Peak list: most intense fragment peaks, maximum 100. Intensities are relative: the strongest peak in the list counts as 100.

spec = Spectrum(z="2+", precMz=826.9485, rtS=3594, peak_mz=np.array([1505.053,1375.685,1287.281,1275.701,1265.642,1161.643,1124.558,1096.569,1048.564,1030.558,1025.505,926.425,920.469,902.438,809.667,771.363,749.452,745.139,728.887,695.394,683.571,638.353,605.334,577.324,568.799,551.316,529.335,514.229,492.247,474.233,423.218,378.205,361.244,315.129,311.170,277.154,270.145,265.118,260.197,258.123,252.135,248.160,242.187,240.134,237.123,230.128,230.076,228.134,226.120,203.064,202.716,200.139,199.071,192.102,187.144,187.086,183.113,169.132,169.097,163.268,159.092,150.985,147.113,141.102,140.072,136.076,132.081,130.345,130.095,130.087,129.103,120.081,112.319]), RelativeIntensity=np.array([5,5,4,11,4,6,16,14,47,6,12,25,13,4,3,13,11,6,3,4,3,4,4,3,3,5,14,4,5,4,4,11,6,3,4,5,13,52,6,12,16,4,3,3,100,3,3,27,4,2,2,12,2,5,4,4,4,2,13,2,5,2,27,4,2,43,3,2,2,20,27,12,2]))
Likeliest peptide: TYLNLPSDVVPATLK, carrying a sodium ion in place of a proton (+21.982 Da) at an undetermined site
Probability: 90%
Matched peaks: 129.103 -> y1-H2O, 130.087 -> y1-NH3, 136.076 -> imm(Y), 141.102 -> PA-CO internal, 147.113 -> y1, 169.097 -> PA internal, 200.139 -> LN-CO internal, 228.134 -> LN internal, 237.123 -> a2, 242.187 -> y2-H2O, 252.135 -> PAT-H2O internal, 260.197 -> y2, 265.118 -> b2, 270.145 -> PAT internal, 277.154 -> YL internal, 361.244 -> y3, 378.205 -> b3, 474.233 -> b4-H2O, 492.247 -> b4, 529.335 -> y5, 605.334 -> b5, 638.353 -> y12^2, 926.425 -> b8, 1025.505 -> b9, 1030.558 -> y10-H2O, 1048.564 -> y10, 1096.569 -> a10, 1124.558 -> b10, 1161.643 -> y11, 1275.701 -> y12, 1375.685 -> b13-H2O

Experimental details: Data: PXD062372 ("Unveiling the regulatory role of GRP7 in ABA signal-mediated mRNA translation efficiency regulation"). Sample species: Arabidopsis thaliana. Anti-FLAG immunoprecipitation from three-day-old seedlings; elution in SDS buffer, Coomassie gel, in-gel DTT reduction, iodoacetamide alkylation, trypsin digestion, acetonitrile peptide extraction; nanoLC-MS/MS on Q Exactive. Digestion enzyme: trypsin. Precursor fragmentation: HCD.